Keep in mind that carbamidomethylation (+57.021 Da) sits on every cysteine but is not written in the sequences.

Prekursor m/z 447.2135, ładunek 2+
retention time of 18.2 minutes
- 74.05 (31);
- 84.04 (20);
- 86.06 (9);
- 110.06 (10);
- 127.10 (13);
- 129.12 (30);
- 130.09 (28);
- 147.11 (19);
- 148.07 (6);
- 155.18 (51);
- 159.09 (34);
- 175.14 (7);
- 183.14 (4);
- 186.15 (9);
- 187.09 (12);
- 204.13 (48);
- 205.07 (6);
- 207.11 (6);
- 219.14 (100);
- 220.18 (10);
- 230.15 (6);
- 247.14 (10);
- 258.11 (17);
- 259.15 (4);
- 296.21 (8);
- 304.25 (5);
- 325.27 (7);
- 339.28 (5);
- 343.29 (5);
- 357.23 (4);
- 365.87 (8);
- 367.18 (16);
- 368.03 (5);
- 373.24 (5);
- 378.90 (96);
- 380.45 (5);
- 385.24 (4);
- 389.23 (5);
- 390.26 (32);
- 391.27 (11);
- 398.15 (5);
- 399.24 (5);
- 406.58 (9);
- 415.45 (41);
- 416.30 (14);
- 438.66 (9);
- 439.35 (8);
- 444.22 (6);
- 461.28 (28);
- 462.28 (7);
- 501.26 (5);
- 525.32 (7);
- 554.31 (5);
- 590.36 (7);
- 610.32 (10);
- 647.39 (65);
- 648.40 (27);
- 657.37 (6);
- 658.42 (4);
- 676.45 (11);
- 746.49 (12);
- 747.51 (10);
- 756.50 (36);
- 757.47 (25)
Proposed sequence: M[Oxidation]VGEAWGK (high, 99%)
Modified residues: oxidation on M1 | Elemental formula: C39H60N10O12S | Mass error: +1.3 ppm | Backbone bonds with an ion: 7 of 7
Peak identities:
219.14 a2
647.39 y6
204.13 y2
159.09 imm(W)
390.26 y3
129.12 y1-H2O
461.28 y4
648.40 y6 M+1
147.11 y1
746.49 y7
391.27 y3 M+1
247.14 b2
186.15 y2-H2O
462.28 y4 M+1
590.36 y5
444.22 y4-NH3
230.15 b2-NH3
373.24 y3-NH3
304.25 b3

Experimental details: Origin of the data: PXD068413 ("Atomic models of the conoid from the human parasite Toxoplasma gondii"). Sample species: Toxoplasma gondii. Proteolytic enzyme: trypsin. Instrument for these spectra: Orbitrap Eclipse. The fragment scans are low resolution (about ±0.5 m/z).